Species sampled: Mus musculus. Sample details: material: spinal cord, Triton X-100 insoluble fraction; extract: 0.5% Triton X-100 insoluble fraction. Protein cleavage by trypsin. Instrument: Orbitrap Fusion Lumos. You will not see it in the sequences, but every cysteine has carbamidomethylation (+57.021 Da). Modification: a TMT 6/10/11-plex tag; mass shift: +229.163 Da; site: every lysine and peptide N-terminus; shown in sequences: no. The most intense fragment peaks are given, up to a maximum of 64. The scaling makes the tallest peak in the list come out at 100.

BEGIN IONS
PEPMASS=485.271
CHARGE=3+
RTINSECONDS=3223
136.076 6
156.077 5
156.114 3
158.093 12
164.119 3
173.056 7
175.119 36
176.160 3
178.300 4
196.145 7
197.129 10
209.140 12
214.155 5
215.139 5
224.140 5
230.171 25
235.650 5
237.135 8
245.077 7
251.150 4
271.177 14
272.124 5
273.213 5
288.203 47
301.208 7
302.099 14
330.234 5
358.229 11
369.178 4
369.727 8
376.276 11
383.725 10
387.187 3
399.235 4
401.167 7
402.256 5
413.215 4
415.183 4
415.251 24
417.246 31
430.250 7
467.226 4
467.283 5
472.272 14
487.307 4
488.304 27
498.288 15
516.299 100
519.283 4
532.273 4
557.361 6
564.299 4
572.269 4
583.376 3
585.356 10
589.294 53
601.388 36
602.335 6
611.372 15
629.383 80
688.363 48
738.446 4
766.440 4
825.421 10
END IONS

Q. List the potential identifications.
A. QGTLHVGDEIR (99%)

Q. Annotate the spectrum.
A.
y1-NH3	158.093
internal GD	173.056
y1	175.119
internal TL-H2O	197.129
internal HV-CO	209.140
internal TL	215.139
cleaved tag	230.171
internal HV	237.135
internal DE	245.077
internal LH	251.150
y2-NH3	271.177
internal VGD	272.124
y2	288.203
internal GDE	302.099
a1	330.234
b1	358.229
b5^2+	383.725
y3-H2O	399.235
internal VGDE	401.167
y7^2+	413.215
internal GDEI	415.183
b2	415.251
y3	417.246
a3	488.304
b3-H2O	498.288
b3	516.299
b8^2+	519.283
y4	532.273
y5-NH3	572.269
y5	589.294
a4	601.388
b4-H2O	611.372
b4	629.383
y6	688.363
a5	738.446
b5	766.440
y7	825.421

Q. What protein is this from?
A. Peripheral plasma membrane protein CASK (Cask, O70589), residues 527 to 537.